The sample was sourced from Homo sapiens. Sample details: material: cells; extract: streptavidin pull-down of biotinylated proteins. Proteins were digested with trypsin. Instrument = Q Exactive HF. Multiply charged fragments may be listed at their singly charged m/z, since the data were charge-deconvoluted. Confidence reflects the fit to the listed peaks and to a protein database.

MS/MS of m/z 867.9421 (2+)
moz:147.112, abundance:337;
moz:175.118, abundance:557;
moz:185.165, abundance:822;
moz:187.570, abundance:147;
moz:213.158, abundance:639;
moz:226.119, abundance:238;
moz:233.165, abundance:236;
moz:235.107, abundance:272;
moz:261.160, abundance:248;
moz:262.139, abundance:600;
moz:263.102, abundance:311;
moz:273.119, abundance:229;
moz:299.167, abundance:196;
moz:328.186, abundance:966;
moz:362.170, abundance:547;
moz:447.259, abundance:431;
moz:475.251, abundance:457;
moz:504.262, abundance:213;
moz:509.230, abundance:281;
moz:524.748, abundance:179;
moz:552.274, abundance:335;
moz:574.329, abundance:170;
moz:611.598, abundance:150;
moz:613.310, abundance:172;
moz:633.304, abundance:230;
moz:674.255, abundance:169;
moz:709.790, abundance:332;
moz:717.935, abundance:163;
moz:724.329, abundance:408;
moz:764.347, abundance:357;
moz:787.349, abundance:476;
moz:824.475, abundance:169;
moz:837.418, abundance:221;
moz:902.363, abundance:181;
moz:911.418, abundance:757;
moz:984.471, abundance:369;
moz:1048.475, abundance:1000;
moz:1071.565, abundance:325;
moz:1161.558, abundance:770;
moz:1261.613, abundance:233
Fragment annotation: 147.112 is y1 | 185.165 is a2 | 213.158 is b2 | 235.107 is internal DF-CO | 262.139 is y2 | 263.102 is internal DF | 328.186 is b3 | 362.170 is internal VDF | 447.259 is a4 | 475.251 is b4 | 504.262 is y4 | 524.748 is y8^2+ | 574.329 is b5 | 633.304 is y5 | 764.347 is y6 | 824.475 is b7 | 911.418 is y7 | 1048.475 is y8 | 1161.558 is y9
Possible identities:
#1 LVDFVIHFMEEIDK	99%
Error: -0.1 ppm
Share of listed intensity explained: 62%
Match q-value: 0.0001